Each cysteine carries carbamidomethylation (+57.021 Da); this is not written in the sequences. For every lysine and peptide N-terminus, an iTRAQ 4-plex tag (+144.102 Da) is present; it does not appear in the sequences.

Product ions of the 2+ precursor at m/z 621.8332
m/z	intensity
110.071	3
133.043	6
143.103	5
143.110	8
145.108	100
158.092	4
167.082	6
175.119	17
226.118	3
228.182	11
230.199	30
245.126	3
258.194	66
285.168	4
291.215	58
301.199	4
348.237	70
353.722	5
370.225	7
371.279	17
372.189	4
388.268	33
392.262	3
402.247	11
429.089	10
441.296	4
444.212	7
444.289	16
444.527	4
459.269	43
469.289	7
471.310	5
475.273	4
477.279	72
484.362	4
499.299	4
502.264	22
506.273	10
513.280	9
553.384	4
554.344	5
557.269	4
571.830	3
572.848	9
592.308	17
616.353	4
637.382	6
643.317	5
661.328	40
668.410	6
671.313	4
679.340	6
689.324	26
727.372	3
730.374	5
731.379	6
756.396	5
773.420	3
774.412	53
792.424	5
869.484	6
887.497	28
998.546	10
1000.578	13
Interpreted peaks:
291.22  y1+ +K
348.24  y2+ +G
477.28  y3+ +E
592.31  y4+ +D
258.19  b1+ +I
371.28  b2+ +I
484.36  b3+ +L
459.27  y3-H2O+
661.33  y5-H3PO4+
774.41  y6-H3PO4+
887.50  y7-H3PO4+
553.38  b4-H3PO4+
668.41  b5-H3PO4+
230.20  a1+
572.85  p-H3PO4++
145.11  cleaved tag
What it could be:
* IILS(+79.97)DEGK - 99%
PTMs: phosphorylation on S4 | Calculated mass: 1241.6512 Da | Precursor error: +0.5 ppm | Bonds covered: 7 of 7 | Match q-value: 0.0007 | Observed mass: 1241.652 Da

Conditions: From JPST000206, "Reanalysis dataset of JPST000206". Biological source: Homo sapiens. IMAC phosphopeptide enrichment, iTRAQ labelling (metastatic 116/117, parent 114/115), SCX fractionation, reversed-phase LC-MS/MS on LTQ Orbitrap Velos with HCD or CID fragmentation. Sample details: strain: HCT116; material: cells; extract: IMAC phosphopeptide enrichment; itraq mix: metastatic clone (116, 117) and non-metastatic parent clone (114, 115). Protein digestion was performed with trypsin. Measurements were performed with LTQ Orbitrap Velos as the instrument.